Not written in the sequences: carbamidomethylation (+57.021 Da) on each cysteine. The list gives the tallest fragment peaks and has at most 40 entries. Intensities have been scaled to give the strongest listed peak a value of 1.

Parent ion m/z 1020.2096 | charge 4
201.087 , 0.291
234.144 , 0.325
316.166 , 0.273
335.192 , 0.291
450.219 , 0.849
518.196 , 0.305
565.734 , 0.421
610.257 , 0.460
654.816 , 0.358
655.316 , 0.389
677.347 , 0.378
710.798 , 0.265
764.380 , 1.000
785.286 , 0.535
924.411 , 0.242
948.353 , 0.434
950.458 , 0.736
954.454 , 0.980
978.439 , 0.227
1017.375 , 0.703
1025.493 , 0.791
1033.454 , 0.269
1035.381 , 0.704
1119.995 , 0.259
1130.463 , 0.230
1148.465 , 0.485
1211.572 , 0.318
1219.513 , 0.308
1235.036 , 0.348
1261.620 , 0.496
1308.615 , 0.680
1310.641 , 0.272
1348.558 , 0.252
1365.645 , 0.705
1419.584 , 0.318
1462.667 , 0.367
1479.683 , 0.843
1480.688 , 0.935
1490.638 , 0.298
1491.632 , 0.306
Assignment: HMNADTDYSIAEAAFNKGETAM[Oxidation]TINGPWAW[Trp->Kynurenin]SNIDTSK - likely or HMNADTDYSIAEAAFNKGETAM[Oxidation]TINGPW[Trp->Kynurenin]AWSNIDTSK - unlikely
The doubt is over which residue is modified.
Protein match: Maltose/maltodextrin-binding periplasmic protein (malE, P0AEX9)
Position in protein: 229-265
Organism: Escherichia coli
Observed mass: 4076.809 Da
What each peak is under the best match:
201.087,int. AE
234.144,y2
335.192,y3
450.219,y4
518.196,b9^2
565.734,b10-H2O^2
610.257,b11^2
654.816,y11^2
655.316,y11^2 iso1
677.347,y6
764.380,y7
785.286,b7
948.353,b8
954.454,y8
1017.375,b9-H2O
1025.493,y9
1033.454,b19^2
1035.381,b9
1130.463,b10-H2O
1148.465,b10
1211.572,y10
1219.513,b11
1235.036,b23-NH3^2
1308.615,y11
1348.558,b12
1365.645,y12
1419.584,b13
1462.667,y13-NH3
1479.683,y13
1480.688,y13 iso1
1490.638,b14
1491.632,b14 iso1

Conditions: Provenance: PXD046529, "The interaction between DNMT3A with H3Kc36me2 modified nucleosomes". Sample source (organism): Homo sapiens. Proteolysis: trypsin. Run on Orbitrap Fusion Lumos.